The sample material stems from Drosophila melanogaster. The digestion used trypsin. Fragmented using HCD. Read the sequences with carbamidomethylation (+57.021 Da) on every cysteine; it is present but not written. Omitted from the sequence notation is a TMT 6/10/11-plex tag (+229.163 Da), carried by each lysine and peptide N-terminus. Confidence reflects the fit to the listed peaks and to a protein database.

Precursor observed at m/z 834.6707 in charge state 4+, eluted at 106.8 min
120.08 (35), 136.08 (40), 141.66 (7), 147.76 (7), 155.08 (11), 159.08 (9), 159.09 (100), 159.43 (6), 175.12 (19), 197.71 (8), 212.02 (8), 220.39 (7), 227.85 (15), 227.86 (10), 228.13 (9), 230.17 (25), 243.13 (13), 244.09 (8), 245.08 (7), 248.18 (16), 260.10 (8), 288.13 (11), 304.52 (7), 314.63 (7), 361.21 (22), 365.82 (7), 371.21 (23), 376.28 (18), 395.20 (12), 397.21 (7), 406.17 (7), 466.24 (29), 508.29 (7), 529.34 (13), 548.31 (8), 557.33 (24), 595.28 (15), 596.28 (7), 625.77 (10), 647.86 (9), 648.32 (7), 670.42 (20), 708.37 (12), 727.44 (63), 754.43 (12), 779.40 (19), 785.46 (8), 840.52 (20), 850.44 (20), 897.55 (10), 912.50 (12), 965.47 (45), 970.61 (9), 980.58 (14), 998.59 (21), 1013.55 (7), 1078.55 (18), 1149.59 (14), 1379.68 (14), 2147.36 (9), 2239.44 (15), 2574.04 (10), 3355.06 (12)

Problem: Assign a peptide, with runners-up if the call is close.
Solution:
  MPVIGIGTWQASDEEIETAIDAALEAGYR	confident, 99%

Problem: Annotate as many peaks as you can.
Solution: 175.12 y1, 395.20 y3, 466.24 y4, 595.28 y5, 708.37 y6, 779.40 y7, 850.44 y8, 965.47 y9, 1078.55 y10, 1149.59 y11, 1379.68 y13, 361.21 b1, 557.33 b3, 670.42 b4, 727.44 b5, 840.52 b6, 897.55 b7, 998.59 b8, 980.58 b8-18, 529.34 a3, 159.08 GT internal, 228.13 GIG internal, 243.13 EI internal, 245.08 DE internal, 288.13 TW internal, 136.08 immonium Y, 159.09 immonium W, 230.17 cleaved tag

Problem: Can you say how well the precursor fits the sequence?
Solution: Theory gives m/z 834.6721; the error is then -1.7 ppm.

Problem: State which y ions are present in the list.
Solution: y1, y3, y4, y5, y6, y7, y8, y9, y10, y11 and y13.

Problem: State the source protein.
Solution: LD24679p (Ar5, Q9VHX4), residues 15 to 43.